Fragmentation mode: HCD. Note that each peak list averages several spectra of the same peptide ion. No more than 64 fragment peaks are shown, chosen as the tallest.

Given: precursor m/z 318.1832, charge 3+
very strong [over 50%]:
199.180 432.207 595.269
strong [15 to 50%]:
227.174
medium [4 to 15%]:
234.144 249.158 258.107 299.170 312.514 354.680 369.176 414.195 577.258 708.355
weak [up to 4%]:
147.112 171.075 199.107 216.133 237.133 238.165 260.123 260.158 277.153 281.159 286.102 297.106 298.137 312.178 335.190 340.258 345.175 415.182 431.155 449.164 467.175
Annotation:
mz,ion
147.112,y1 +K
234.144,y2 +S
335.190,y3 +T
227.174,b2 +LL
340.258,b3 +I
216.133,y2-H2O
432.207,y4-H2O
595.269,y5-H2O
298.137,y5-H2O²⁺
708.355,y6-H2O
354.680,y6-H2O²⁺
199.180,a2
312.178,precursor-H2O³⁺
249.158,IY-CO internal
277.153,IY internal
467.175,YDTS internal
Proposed sequence: LLIYDTSK
How sure: very high
Modified residues: none | Calculated monoisotopic mass: 951.5277 Da | Cleavages seen: 5 of 7